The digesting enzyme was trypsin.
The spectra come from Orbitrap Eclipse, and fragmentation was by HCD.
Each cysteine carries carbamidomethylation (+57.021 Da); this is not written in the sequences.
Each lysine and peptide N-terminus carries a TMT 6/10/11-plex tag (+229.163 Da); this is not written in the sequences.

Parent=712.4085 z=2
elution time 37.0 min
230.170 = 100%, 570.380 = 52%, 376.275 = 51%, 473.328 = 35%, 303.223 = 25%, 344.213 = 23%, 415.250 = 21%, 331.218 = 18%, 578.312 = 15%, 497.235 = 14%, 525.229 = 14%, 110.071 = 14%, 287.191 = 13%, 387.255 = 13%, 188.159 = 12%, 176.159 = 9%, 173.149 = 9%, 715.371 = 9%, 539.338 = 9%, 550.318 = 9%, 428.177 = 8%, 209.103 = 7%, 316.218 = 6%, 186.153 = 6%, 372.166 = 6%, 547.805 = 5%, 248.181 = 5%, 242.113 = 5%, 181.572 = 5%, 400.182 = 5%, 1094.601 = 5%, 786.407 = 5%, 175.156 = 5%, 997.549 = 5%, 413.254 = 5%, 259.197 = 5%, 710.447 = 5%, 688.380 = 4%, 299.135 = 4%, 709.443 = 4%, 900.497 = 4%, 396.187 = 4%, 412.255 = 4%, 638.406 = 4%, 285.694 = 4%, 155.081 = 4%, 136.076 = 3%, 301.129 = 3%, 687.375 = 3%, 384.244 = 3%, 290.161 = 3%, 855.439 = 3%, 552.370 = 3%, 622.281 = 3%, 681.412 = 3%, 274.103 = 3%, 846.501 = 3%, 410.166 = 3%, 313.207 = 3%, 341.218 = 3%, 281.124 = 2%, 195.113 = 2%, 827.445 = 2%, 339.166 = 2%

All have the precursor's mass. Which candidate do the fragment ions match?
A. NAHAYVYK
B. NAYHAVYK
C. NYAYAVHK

B, that is, NAYHAVYK.

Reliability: very strong
Fragment ions: {"y1+": 376.28, "y2+": 539.34, "y3+": 638.41, "y4+": 709.44, "y5+": 846.50, "b1+": 344.21, "b2+": 415.25, "b3+": 578.31, "b4+": 715.37, "b5+": 786.41, "a1+": 316.22, "a2+": 387.26, "a3+": 550.32, "a4+": 687.38, "internal AYH": 372.17, "H immonium": 110.07, "Y immonium": 136.08, "intact tag": 230.17}
Likely also present: TPPGSGEPPK [z=2] - y2+ 473.33, y3+ 570.38, b7+ 855.44, y7+ 900.50, y8+ 997.55, y9+ 1094.60